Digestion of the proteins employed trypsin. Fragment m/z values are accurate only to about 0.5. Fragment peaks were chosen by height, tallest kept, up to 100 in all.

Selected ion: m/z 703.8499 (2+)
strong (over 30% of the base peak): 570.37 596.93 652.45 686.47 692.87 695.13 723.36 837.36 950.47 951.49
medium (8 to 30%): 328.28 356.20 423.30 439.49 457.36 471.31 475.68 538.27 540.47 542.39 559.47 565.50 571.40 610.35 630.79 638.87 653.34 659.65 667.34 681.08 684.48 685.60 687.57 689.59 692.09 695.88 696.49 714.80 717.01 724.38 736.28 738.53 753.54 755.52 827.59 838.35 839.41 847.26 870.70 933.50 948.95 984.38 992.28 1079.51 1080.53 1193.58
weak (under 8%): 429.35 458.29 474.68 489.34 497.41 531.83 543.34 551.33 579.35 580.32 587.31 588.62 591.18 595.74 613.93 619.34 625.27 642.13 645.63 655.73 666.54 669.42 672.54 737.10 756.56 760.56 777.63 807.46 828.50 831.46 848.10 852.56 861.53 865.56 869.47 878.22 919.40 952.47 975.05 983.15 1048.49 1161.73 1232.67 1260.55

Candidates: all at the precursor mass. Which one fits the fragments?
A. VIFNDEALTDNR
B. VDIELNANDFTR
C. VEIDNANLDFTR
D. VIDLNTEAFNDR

VDIELNANDFTR, labeled B. Matched b and y fragment ions: 4 for A, 18 for B, 11 for C and 6 for D.

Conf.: secure
Peaks accounted for:
* 328.28 = b3
* 423.30 = y3
* 429.35 = a4
* 457.36 = b4
* 458.29 = b4 13C
* 538.27 = y4
* 540.47 = y9++
* 542.39 = a5
* 570.37 = b5
* 571.40 = b5 13C
* 596.93 = y10++
* 652.45 = y5
* 653.34 = y5 13C
* 667.34 = b6-NH3
* 684.48 = b6
* 695.13 = prec-H2O++
* 723.36 = y6
* 755.52 = b7
* 756.56 = b7 13C
* 837.36 = y7
* 838.35 = y7 13C
* 869.47 = b8
* 933.50 = y8-NH3
* 950.47 = y8
* 984.38 = b9
* 1079.51 = y9
* 1232.67 = b11